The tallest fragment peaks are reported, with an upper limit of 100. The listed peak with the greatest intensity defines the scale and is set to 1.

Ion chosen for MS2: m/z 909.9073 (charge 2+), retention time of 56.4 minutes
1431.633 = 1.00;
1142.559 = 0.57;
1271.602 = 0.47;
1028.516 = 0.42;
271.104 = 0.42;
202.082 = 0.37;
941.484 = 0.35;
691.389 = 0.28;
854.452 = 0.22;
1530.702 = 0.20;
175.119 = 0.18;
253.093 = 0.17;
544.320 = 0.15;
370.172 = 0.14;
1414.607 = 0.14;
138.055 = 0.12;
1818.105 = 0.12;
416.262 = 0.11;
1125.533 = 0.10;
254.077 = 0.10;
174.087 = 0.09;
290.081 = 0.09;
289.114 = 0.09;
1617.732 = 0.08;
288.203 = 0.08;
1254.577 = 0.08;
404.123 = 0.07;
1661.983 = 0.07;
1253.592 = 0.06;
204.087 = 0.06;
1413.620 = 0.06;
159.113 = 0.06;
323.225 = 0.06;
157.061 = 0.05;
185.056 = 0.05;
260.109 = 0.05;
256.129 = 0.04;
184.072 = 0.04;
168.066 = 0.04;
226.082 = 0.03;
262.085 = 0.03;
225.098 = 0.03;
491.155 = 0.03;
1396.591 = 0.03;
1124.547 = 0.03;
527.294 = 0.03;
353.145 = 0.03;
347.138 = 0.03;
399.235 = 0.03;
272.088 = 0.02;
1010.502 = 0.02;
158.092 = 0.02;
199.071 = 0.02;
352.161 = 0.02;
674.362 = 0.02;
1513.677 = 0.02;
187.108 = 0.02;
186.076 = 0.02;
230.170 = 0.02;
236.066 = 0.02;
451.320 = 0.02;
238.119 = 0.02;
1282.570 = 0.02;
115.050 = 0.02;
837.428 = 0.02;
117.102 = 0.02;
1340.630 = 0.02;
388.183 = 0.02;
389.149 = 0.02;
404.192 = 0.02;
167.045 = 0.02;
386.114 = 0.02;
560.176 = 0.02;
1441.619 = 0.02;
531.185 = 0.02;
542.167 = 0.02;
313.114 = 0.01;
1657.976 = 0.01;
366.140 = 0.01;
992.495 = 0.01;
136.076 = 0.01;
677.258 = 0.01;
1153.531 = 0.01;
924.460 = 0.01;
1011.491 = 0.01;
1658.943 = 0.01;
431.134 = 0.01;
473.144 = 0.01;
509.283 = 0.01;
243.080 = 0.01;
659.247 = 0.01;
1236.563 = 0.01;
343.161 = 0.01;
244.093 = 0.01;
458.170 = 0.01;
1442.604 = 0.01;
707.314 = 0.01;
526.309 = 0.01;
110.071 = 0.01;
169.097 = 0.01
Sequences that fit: {"NSSVC[Carbamidomethyl]ENSSYFQQLR": "near certain, 99%"}
Monoisotopic mass: 1817.8003 Da | Precursor error: -0.1 ppm | Explained intensity: 82% | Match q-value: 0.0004 | Protein: 7-methylguanosine phosphate-specific 5'-nucleotidase (Nt5c3b, Q6AYP7) | Taxon: Rattus norvegicus | Residues the ladder does not order: N1-S2
Matched peaks:
* 136.076 = immonium Y
* 158.092 = y1-NH3
* 159.113 = int SV-CO
* 169.097 = int SV-H2O
* 174.087 = a2
* 175.119 = y1
* 184.072 = b2-H2O
* 185.056 = b2-NH3
* 187.108 = int SV
* 202.082 = b2
* 226.082 = int EN-H2O
* 244.093 = int EN
* 262.085 = int C[Carbamidomethyl]E-CO
* 271.104 = b3-H2O
* 272.088 = b3-NH3
* 288.203 = y2
* 289.114 = b3
* 290.081 = int C[Carbamidomethyl]E
* 347.138 = int SVC[Carbamidomethyl]
* 370.172 = b4-H2O
* 386.114 = int C[Carbamidomethyl]EN-H2O
* 388.183 = b4
* 389.149 = int VC[Carbamidomethyl]E
* 399.235 = y3-NH3
* 404.123 = int C[Carbamidomethyl]EN
* 404.192 = int FQQ
* 416.262 = y3
* 491.155 = int C[Carbamidomethyl]ENS
* 526.309 = y4-H2O
* 527.294 = y4-NH3
* 531.185 = b5-NH3
* 544.320 = y4
* 659.247 = b6-H2O
* 674.362 = y5-NH3
* 677.258 = b6
* 691.389 = y5
* 707.314 = y11-H2O^2+
* 837.428 = y6-NH3
* 854.452 = y6
* 924.460 = y7-NH3
* 941.484 = y7
* 1010.502 = y8-H2O
* 1011.491 = y8-NH3
* 1028.516 = y8
* 1124.547 = y9-H2O
* 1125.533 = y9-NH3
* 1142.559 = y9
* 1253.592 = y10-H2O
* 1254.577 = y10-NH3
* 1271.602 = y10
* 1413.620 = y11-H2O
* 1414.607 = y11-NH3
* 1431.633 = y11
* 1513.677 = y12-NH3
* 1530.702 = y12
* 1617.732 = y13

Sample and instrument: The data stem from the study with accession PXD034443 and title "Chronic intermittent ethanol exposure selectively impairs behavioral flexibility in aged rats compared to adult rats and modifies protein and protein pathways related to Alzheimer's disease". The sample was taken from Rattus norvegicus. Experimental condition: material: hippocampus; time: young adult (8 weeks old at start); tmt mix: ethanol gavage and water gavage rats; fraction: 8. Proteins were subjected to digestion with trypsin. What were the spectra measured on? Q Exactive HF.